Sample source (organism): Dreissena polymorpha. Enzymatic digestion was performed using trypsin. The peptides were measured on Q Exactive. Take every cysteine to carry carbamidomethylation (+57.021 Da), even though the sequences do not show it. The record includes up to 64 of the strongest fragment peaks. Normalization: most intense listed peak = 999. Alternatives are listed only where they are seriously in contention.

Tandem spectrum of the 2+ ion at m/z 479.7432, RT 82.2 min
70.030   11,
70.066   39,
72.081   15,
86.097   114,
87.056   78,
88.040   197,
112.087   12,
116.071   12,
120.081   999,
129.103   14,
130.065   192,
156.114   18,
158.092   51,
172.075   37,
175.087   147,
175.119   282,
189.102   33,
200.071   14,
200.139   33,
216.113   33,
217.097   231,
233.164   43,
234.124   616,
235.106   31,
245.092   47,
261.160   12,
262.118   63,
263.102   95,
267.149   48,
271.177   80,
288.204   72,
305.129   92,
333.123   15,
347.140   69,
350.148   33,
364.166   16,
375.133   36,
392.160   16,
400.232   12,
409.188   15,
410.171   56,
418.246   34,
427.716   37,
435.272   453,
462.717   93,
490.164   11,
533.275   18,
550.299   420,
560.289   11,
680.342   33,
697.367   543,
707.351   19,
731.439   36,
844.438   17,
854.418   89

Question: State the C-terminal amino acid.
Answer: Arginine, R.

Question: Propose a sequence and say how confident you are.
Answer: NFFDFLR (99%)

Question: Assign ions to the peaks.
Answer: 175.119 [y(1)], 288.204 [y(2)], 435.272 [y(3)], 550.299 [y(4)], 697.367 [y(5)], 844.438 [y(6)], 262.118 [b(2)], 409.188 [b(3)], 158.092 [y(1)-NH3], 271.177 [y(2)-NH3], 418.246 [y(3)-NH3], 533.275 [y(4)-NH3], 680.342 [y(5)-NH3], 245.092 [b(2)-NH3], 392.160 [b(3)-NH3], 87.056 [a(1)], 234.124 [a(2)], 233.164 [int FL-CO], 261.160 [int FL], 263.102 [int FD], 410.171 [int FFD], 86.097 [immonium L/I], 88.040 [immonium D], 112.087 [immonium R-NH3], 120.081 [immonium F]

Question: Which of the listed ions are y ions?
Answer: y1, y2, y3, y4, y5 and y6.

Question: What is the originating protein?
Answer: Protein kinase domain-containing protein (DPMN_067471, A0A9D4BTK8), residues 267 to 273.

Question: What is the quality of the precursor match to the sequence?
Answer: The expected m/z is 479.7427, making the error +1.0 ppm.

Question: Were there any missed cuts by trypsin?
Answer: Zero missed sites.